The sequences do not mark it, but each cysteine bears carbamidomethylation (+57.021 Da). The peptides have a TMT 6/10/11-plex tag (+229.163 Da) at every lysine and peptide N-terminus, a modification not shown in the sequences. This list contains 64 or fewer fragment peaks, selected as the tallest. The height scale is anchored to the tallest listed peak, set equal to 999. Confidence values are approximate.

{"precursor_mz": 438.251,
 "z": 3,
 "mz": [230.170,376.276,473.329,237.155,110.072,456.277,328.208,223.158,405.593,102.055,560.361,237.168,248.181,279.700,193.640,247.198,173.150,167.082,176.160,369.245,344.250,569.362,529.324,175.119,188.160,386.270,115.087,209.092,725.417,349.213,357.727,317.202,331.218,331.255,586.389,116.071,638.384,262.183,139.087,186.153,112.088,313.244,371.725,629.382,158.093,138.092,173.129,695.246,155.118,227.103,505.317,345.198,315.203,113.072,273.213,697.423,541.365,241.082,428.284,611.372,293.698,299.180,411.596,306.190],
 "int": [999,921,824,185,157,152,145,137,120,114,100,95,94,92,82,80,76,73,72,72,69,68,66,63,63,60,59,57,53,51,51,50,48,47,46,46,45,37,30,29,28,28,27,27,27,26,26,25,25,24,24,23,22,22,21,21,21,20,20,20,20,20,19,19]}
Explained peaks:
mz,ion
230.170,tag ion
376.276,y1
473.329,y2
237.155,b2^2+
456.277,b2-NH3
328.208,b4-H3PO4^2+
405.593,precursor-H3PO4^3+
560.361,y3
237.168,y2^2+
193.640,b1^2+
569.362,b3-NH3
386.270,b1
586.389,b3
112.088,immonium R-NH3
371.725,b5-H3PO4^2+
629.382,y4-H3PO4
293.698,b3^2+
Assignment: RSIS[+79.9663]SPK, probability 0.98
Modified residues: phosphorylation on S4; Calculated mass: 1311.7317 Da; Explained intensity: 63%; Source protein: Pleckstrin homology domain-containing family A member 6 (PLEKHA6, Q9Y2H5); Position in protein: 502-508; Species: Homo sapiens; Order not shown by the fragments: none

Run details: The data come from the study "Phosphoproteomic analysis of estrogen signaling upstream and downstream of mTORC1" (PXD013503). Species sampled: Homo sapiens. The sample: strain: MCF-7; material: cells; mixed conditions: estrogen; estrogen plus rapamycin. Mass spectrometer: Q Exactive.